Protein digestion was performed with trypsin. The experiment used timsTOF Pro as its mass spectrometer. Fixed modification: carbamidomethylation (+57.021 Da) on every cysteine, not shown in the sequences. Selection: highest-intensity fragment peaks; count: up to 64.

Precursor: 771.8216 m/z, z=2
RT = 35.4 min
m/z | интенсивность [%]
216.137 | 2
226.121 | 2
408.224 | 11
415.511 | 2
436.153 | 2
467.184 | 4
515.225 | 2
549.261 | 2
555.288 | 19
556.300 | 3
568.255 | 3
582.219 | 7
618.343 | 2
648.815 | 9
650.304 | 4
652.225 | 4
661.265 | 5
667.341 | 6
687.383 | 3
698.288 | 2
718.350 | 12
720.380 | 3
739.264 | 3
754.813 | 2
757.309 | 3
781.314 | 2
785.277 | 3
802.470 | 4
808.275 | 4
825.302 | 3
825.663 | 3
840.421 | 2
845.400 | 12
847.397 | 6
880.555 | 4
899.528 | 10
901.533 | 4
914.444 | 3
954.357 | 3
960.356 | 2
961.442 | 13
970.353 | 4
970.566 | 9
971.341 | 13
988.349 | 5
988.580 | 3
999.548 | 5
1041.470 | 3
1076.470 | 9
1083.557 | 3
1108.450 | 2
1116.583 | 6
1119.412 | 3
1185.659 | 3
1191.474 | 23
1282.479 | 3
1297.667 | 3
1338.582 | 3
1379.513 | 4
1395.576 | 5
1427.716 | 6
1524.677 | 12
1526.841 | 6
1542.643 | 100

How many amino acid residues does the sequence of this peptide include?
12 amino acid residues.

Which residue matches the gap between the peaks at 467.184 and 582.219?
The step is 115.035; aspartate (D) has residue mass 115.027 and matches it.

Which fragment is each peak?
1542.643 → parent+
1191.474 → y9+
555.288 → y4+
961.442 → y7+
971.341 → b8-NH3+
718.350 → y5+
408.224 → y3+
1076.470 → y8+
582.219 → b5+
847.397 → y6+
1395.576 → y11+
988.349 → b8+
661.265 → y10-NH3++
808.275 → b7-NH3+
467.184 → b4+
970.353 → b8-H2O+
1379.513 → b11-NH3+
1338.582 → y10+
825.302 → b7+
1282.479 → b10+
698.288 → y11++

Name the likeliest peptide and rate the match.
1. FGFDDNEYFFNK (very high, 99%)

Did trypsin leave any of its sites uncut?
Zero.

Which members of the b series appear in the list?
b4, b5, b7, b8 and b10.